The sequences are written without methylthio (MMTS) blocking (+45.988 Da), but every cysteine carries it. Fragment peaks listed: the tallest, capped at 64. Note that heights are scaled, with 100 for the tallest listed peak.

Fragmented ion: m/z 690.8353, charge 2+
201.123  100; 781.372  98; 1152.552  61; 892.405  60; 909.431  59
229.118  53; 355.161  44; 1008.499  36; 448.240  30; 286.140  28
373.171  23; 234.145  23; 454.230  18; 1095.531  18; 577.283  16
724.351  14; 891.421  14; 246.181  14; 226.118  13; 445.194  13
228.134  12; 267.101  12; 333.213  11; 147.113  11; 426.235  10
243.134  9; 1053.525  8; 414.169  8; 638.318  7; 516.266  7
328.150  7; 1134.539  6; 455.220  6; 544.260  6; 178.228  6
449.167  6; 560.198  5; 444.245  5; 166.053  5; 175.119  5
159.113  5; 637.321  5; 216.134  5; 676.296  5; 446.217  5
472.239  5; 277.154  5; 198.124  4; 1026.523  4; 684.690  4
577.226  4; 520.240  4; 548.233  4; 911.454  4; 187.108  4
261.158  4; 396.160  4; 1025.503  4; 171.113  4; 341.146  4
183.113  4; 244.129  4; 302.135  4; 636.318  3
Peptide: DLGSVQGFEDVSK (prob. 0.99)
Molecular formula: C59H93N15O23
Monoisotopic mass: 1379.6569 Da
Intensity explained: 81%
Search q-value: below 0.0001
From protein: Zinc finger CCCH domain-containing protein 13 (Zc3h13, E9Q784)
Residues: 1481-1493
Protein's organism: Mus musculus
Precursor neutral mass: 1379.656 Da
Marked peaks: {"147.113": "y1 +K", "234.145": "y2 +S", "333.213": "y3 +V", "448.240": "y4 +D", "577.283": "y5 +E", "724.351": "y6 +F", "781.372": "y7 +G", "909.431": "y8 +Q", "455.220": "y8^2+", "1008.499": "y9 +V", "1095.531": "y10 +S", "1152.552": "y11 +G", "229.118": "b2 +DL", "286.140": "b3 +G", "373.171": "b4 +S", "472.239": "b5 +V", "216.134": "y2-H2O", "891.421": "y8-H2O", "892.405": "y8-NH3", "446.217": "y8-H2O^2+", "1134.539": "y11-H2O", "355.161": "b4-H2O", "454.230": "b5-H2O", "201.123": "a2", "444.245": "a5", "159.113": "int(SV-CO)", "171.113": "int(LG)", "187.108": "int(SV)", "226.118": "int(GSV-H2O)", "228.134": "int(VQ)", "244.129": "int(GSV)", "302.135": "int(DVS)", "449.167": "int(GFED)"}

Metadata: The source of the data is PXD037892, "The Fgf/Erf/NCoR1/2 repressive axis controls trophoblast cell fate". The sample was obtained from Mus musculus. Experimental condition: strain: TSGFP trophoblast stem cell line; material: trophoblast stem cells; genotype: Tbl1x-3xFlag overexpression; treatment: PD0325901; dose: 3 µM; extract: anti-FLAG co-immunoprecipitation of nuclear extract, on-bead digest; method: Orbitrap Fusion Lumos. Digested with trypsin. For these spectra the fragmentation method was HCD.